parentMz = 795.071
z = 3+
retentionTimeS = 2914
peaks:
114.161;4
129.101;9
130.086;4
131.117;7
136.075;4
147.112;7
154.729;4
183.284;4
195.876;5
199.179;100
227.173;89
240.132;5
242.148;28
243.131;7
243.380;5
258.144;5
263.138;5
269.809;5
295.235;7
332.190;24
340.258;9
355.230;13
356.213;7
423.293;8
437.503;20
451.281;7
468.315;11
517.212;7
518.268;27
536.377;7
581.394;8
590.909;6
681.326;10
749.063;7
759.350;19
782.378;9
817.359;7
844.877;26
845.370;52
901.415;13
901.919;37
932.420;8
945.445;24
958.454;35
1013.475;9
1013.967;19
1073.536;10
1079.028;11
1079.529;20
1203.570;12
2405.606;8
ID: ILLQLLGDADQ[Deamidated]EKYTYWGQK 99%
Modified residues: deamidation on Q11 | Chemical formula: C110H167N25O34 | Protein's organism: Homo sapiens | Residues the ladder does not order: G7-D8, A9-E12, G18-Q19
Peak labels:
129.10	y1-18
130.09	y1-17
136.08	Imm-Y
147.11	y1
199.18	a2
227.17	b2
242.15	internal LQ
258.14	y2-17
332.19	y3
340.26	b3
355.23	internal LLQ
451.28	b4-17
468.32	b4
518.27	y4
581.39	b5
681.33	y5
759.35	y12^2
782.38	y6
845.37	y14^2
901.92	y15^2
945.45	y7
958.45	y16^2
1013.48	y17-18^2
1013.97	y17-17^2
1073.54	y8
1079.03	y18^2
1079.53	y18^2+i

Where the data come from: Organism(s): Homo sapiens. The digest was prepared with trypsin. Fragmentation technique: HCD.